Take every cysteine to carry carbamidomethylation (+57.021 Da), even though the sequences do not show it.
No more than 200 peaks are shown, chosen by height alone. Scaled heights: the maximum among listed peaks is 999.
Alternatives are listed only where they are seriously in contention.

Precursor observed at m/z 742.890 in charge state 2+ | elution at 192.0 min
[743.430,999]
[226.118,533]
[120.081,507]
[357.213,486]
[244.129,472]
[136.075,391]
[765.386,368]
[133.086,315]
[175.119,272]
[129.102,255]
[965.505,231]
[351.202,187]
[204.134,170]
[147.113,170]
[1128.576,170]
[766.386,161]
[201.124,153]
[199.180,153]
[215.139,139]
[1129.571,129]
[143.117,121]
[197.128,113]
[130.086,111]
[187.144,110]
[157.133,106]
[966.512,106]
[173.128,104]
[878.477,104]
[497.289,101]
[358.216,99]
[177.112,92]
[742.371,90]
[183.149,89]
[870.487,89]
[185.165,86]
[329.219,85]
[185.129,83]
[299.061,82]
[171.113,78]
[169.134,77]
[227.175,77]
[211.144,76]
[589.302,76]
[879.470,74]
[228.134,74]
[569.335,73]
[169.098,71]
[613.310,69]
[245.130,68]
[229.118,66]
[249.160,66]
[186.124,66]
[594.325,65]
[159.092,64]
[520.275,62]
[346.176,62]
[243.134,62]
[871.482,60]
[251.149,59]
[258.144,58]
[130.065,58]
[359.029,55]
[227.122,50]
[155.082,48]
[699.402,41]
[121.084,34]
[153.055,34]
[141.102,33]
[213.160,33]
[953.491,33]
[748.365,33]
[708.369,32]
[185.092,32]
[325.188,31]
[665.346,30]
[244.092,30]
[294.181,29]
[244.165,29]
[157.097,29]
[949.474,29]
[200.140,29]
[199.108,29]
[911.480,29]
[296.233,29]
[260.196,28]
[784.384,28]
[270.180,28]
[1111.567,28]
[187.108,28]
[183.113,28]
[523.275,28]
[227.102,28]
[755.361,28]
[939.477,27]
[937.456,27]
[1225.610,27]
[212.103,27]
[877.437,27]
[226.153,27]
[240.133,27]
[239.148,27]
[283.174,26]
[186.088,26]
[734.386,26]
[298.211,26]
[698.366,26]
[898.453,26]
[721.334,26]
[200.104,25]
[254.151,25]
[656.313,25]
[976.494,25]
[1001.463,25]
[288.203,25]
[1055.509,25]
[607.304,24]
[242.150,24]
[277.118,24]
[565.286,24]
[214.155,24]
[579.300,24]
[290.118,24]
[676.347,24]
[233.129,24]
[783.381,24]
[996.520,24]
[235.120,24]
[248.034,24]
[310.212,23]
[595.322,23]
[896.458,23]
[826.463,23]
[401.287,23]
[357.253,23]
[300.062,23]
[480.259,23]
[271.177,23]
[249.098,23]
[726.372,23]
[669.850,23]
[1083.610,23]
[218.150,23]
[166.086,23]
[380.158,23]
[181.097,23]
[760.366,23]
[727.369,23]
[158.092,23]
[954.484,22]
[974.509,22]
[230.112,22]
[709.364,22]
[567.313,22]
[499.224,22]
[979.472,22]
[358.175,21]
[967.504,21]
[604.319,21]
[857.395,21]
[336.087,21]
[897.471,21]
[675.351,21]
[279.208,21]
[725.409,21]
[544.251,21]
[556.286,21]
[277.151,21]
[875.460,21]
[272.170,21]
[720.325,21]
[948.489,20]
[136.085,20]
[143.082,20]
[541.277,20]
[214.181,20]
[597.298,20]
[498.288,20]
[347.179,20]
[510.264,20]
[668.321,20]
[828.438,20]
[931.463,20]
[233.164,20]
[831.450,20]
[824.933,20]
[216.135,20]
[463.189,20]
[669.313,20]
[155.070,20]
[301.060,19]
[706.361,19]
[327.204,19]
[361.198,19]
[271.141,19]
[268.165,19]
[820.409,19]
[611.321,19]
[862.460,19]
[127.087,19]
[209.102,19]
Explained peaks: 147.113 = y1; 204.134 = y2; 351.202 = y3; 594.325 = y6; 708.369 = y7; 765.386 = y8; 878.477 = y9; 965.505 = y10; 1128.576 = y11; 244.129 = b2; 357.213 = b3; 520.275 = b4; 607.304 = b5; 129.102 = y1-H2O; 130.086 = y1-NH3; 186.124 = y2-H2O; 187.108 = y2-NH3; 346.176 = y7-NH3(2+); 748.365 = y8-NH3; 226.118 = b2-H2O; 589.302 = b5-H2O; 216.135 = a2; 329.219 = a3; 143.117 = internal-IG-CO; 171.113 = internal-IG; 173.128 = internal-SI-CO; 183.113 = internal-SI-H2O; 199.180 = internal-LL-CO; 201.124 = internal-SI; 227.175 = internal-LL; 240.133 = internal-SIG-H2O; 258.144 = internal-SIG; 358.175 = internal-NGSV; 120.081 = Imm-F; 136.075 = Imm-Y; 121.084 = Imm-F iso1; 227.122 = b2-H2O iso1; 245.130 = b2 iso1; 358.216 = b3 iso1; 766.386 = y8 iso1; 966.512 = y10 iso1; 1129.571 = y11 iso1
Match: [Carbamyl]-SLLYSIGNGSVFGK - 99%
Modifications: carbamylation on the N-terminus
Calculated monoisotopic mass: 1483.7671 Da
Matched intensity: 47%
Bond coverage: 10 of 13
Source protein: Malate dehydrogenase, cytoplasmic (MDH1, P40925)
Measured neutral mass: 1483.765 Da

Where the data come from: The sample material stems from Homo sapiens. Experimental condition: run type: fraction series; strain: HEK293; material: cells; dose: 250 µg peptide; fraction: 05. Spectra were acquired by HCD fragmentation.